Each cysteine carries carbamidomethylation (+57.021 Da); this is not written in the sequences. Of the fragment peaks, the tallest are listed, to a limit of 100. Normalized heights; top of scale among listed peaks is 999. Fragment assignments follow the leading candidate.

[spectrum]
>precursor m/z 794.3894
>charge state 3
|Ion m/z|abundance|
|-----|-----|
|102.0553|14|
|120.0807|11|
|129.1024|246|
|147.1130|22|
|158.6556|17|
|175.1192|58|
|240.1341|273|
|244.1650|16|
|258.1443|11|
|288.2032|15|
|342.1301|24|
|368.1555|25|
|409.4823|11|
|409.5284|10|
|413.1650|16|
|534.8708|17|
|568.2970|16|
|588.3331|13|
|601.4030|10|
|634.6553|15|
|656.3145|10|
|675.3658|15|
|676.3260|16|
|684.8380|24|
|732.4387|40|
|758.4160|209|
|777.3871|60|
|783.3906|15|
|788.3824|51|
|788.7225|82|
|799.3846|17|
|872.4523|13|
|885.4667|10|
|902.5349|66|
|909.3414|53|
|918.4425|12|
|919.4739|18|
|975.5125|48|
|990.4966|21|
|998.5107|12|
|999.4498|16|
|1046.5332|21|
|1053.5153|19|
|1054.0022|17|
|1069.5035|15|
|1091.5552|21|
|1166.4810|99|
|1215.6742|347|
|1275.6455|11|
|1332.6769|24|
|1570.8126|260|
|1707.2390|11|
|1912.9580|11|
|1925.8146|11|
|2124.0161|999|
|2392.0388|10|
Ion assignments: 147.11 = y1, 601.40 = y5, 732.44 = y6, 1215.67 = y11, 676.33 = y18^3, 2124.02 = y19, 258.14 = b2, 1166.48 = b10, 129.10 = y1-18, 1053.52 = y19-18^2, 1054.00 = y19-17^2, 240.13 = b2-18, 102.06 = a1, 788.38 = parent-18^3, 788.72 = parent-18^3 M+1
Hits:
1) EKPSYDTETDPSEGLMNVLKK | probable
Modifications: none; Error: -0.2 ppm; Cleavages seen: 6 of 20; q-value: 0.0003; Precursor neutral mass: 2380.146 Da; Stretches of unproven order: E1-K2, S4-D10, P11-L15, N17-K20

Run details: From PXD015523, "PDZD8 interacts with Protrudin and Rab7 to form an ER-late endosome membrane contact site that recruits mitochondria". Taxonomy: Homo sapiens. Conditions of this sample: strain: HCT116; material: cells; treatment: DSP crosslinking; extract: immunoprecipitation, on-bead tryptic digest. The digestion used trypsin. MS instrument: Q Exactive Plus. Fragment m/z values are singly charged equivalents where a charge could be assigned, and as recorded otherwise.